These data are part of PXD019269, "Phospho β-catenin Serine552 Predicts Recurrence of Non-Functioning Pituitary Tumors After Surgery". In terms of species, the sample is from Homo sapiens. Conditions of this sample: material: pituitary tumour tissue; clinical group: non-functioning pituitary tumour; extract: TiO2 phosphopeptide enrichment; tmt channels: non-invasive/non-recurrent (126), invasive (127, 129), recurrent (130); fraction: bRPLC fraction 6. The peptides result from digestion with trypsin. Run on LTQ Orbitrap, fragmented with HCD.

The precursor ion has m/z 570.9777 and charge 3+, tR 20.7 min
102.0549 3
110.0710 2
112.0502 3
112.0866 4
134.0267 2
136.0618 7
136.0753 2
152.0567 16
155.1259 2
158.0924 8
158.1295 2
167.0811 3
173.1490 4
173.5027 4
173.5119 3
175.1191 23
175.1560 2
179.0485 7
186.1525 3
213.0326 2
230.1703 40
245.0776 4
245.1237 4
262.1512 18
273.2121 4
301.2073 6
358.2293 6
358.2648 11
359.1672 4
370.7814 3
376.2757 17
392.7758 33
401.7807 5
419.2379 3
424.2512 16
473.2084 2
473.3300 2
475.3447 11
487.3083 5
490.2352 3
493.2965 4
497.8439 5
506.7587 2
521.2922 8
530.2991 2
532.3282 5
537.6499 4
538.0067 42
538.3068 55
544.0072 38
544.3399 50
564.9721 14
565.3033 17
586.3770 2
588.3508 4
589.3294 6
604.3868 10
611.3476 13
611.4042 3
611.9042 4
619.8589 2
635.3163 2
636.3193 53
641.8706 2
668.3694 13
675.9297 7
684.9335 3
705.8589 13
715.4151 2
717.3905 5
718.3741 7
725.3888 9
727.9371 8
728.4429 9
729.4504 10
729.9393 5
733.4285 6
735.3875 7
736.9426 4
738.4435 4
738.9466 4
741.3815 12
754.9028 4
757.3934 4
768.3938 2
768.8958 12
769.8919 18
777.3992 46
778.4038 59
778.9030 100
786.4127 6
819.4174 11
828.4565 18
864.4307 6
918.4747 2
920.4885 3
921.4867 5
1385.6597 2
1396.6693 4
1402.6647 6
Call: [TMT6plex]-AGYDVEK[TMT6plex]NNSR
Est. probability: 99%
Formula: C67[13C]8H121N19[15N]2O24
Calculated mass: 1709.9102 Da
Error: +0.6 ppm
Cleavages seen: 10 of 10
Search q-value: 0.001
Observed mass: 1709.911 Da
Residues the ladder does not order: none
Annotation:
y1: 175.1191
y2: 262.1512
y4: 490.2352
y5²⁺: 424.2512
y7²⁺: 538.3068
y10²⁺: 705.8589
b1: 301.2073
b2: 358.2293
b3: 521.2922
b4: 636.3193
b5: 735.3875
b6: 864.4307
b7²⁺: 611.3476
b8²⁺: 668.3694
b9²⁺: 725.3888
y1-NH3: 158.0924
y2-NH3: 245.1237
y3-NH3: 359.1672
y4-NH3: 473.2084
a1: 273.2121
a3: 493.2965
precursor-H2O³⁺: 564.9721
precursor-NH3³⁺: 565.3033
internal-VEK[TMT6plex]: 586.3770
Imm-E: 102.0549
Imm-R-NH3: 112.0866
Imm-Y: 136.0753
whole tag: 230.1703